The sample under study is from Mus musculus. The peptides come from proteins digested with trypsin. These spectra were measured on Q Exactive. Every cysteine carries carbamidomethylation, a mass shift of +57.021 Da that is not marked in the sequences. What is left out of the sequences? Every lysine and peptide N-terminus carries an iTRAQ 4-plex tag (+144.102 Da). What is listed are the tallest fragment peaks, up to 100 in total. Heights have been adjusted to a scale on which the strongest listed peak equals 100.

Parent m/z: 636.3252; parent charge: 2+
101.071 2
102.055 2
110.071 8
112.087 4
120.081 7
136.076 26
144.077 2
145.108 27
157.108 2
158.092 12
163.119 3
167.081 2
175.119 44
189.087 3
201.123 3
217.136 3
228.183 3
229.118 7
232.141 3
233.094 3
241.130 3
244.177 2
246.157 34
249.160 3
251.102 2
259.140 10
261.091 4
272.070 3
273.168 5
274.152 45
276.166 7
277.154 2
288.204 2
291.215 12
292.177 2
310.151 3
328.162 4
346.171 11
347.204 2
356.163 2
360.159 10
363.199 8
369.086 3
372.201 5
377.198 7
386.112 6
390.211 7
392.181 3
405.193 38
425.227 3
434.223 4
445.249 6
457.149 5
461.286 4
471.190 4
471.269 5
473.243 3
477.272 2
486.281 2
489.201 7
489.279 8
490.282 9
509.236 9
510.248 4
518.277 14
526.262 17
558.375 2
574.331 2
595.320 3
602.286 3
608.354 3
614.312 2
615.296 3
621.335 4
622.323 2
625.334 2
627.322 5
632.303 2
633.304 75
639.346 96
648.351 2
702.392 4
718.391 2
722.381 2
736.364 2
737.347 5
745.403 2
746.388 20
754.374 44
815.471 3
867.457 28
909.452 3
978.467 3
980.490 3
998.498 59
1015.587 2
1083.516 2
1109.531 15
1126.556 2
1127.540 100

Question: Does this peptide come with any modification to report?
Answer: Nope.

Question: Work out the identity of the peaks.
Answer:
y1 175.119
y2 276.166
y3 363.199
y4 526.262
y5 639.346
y6 754.374
y7 867.457
y8 998.498
b1 274.152
b2 405.193
b3 518.277
b4 633.304
b5 746.388
b6 909.452
y1-H2O 157.108
y1-NH3 158.092
y2-NH3 259.140
y3-NH3 346.171
y4-NH3 509.236
y5-H2O 621.335
y5-NH3 622.323
y6-H2O 736.364
y6-NH3 737.347
y7-H2O^2 425.227
y8-H2O 980.490
b4-H2O 615.296
b7-H2O 978.467
a1 246.157
a2 377.198
a3 490.282
a5 718.391
prec-H2O^2 627.322
internal-ST 189.087
internal-ID-CO 201.123
internal-ID 229.118
internal-YS-H2O 233.094
internal-IY-CO 249.160
internal-YS 251.102
internal-IY 277.154
internal-MID 360.159
internal-DIY 392.181
internal-MIDI 473.243
imm. E 102.055
imm. R-NH3 112.087
imm. Y 136.076
whole tag 145.108

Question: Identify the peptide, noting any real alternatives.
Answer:
1. EMIDIYSTR [99%]

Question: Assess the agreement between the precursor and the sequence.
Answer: Theoretical m/z = 636.3247, thus error = +0.7 ppm.

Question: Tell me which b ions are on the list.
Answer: b1, b2, b3, b4, b5 and b6.

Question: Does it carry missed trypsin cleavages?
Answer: Zero.